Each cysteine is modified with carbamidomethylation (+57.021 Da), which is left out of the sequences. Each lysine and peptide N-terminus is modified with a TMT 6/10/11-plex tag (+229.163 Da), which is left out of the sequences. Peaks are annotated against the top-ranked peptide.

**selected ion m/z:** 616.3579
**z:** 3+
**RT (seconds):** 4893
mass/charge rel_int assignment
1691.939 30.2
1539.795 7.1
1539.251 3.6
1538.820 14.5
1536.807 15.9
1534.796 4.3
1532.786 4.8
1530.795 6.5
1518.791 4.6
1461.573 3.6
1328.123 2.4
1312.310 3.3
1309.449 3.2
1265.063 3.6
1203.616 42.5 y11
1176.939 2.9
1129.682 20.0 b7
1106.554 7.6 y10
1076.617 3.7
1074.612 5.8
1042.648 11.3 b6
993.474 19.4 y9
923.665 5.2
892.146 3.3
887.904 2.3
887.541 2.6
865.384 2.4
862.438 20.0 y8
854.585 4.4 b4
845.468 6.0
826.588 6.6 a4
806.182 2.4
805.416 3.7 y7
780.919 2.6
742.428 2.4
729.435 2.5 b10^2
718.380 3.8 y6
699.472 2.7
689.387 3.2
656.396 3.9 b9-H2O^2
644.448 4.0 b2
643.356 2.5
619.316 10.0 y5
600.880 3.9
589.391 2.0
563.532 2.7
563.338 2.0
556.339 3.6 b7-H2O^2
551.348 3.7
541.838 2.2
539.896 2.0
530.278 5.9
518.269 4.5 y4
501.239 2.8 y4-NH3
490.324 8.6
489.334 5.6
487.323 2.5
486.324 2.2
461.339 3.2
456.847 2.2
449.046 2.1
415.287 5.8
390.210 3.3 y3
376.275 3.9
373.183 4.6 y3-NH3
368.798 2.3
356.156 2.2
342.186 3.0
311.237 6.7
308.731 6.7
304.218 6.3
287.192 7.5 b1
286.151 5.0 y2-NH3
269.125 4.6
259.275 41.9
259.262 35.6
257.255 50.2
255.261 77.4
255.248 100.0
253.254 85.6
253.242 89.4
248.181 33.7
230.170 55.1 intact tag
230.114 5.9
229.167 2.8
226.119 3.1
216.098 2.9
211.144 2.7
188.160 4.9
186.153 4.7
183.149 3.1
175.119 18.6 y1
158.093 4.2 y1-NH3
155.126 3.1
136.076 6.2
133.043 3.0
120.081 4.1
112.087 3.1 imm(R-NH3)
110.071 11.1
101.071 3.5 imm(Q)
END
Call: GKPLMGSVTQSQR - probable
Modifications: only the fixed ones; Formula: C73[13C]8H141N21[15N]2O23S; Calculated monoisotopic mass: 1846.0500 Da; Bonds covered: 11 of 12; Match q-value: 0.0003; Source protein: Transforming growth factor, beta receptor III (MGAL_10B084623, A0A8B6CRS5); Taxon: Mytilus galloprovincialis; Observed mass: 1846.052 Da

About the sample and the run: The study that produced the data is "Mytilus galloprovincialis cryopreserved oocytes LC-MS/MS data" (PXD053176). The material is from Mytilus galloprovincialis. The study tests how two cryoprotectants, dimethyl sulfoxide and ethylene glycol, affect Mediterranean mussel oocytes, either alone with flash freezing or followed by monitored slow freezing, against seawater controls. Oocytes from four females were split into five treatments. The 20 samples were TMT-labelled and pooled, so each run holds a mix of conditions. Conditions of this sample: material: oocytes; multiplexed conditions: seawater control, DMSO 1.5 M, ethylene glycol 1.5 M, each cryoprotectant with flash freezing or monitored slow freezing; fraction: 8. The digesting enzyme was trypsin. For these measurements the instrument was LTQ Orbitrap Elite.